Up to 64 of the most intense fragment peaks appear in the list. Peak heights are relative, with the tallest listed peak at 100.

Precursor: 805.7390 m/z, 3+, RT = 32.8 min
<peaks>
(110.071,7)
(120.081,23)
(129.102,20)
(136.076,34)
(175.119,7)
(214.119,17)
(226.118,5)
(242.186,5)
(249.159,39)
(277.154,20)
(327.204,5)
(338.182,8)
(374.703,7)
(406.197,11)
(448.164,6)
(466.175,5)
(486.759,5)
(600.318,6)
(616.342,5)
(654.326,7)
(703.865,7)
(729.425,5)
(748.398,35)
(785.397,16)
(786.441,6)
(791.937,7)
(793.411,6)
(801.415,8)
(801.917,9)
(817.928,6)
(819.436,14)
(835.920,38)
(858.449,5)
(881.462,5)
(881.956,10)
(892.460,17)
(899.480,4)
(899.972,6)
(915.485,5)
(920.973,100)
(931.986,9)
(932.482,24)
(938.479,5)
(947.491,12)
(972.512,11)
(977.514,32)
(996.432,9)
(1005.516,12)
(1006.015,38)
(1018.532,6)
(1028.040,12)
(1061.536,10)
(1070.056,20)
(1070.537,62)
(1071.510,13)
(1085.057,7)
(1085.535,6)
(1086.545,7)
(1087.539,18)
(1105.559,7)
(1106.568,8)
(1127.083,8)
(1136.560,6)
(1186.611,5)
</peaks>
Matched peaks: y(1) = 175.12 | y(2) = 338.18 | y(6) = 748.40 | y(6)(2+) = 374.70 | y(7) = 819.44 | y(8) = 947.49 | y(9) = 1018.53 | y(10) = 1105.56 | y(15)(2+) = 881.46 | y(16)(2+) = 931.99 | y(17)(2+) = 1005.52 | b(2) = 277.15 | b(3) = 406.20 | b(7) = 938.48 | b(8) = 1085.54 | y(7)-H2O = 801.42 | a(2) = 249.16 | immonium F = 120.08 | immonium Y = 136.08 | b(8) iso1 = 1086.55 | y(10) iso1 = 1106.57
Leading candidate: YLEFTQRFPQSAQAPLAEYR (99%)
Modified residues: none
Backbone bonds with an ion: 13 of 19
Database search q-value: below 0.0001
Protein's organism: Akkermansia muciniphila
Precursor neutral mass: 2414.195 Da
Residues whose order the peaks leave open: Y1-L2, Q6-R7, P9-Q10, P15-E18
Likely also present: VNLKPTEFDKDSINITFAVDGGELSRPEK, 4+, precursor 805.67. Ions: b(2) = 214.12 | b(3) = 327.20 | y(5) = 616.34 | y(6) = 729.43 | y(8) = 915.49 | y(9) = 972.51 | y(10) = 1087.54 | y(11) = 1186.61

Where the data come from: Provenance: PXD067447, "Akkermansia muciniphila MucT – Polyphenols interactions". Sample organism: Akkermansia muciniphila ATCC BAA-835. Sample details: strain: MucT (ATCC BAA-835); material: cells; medium: basal medium; treatment: vehicle control; time: 21 h. enzyme=trypsin. Which instrument and fragmentation? Orbitrap Exploris 480 and HCD.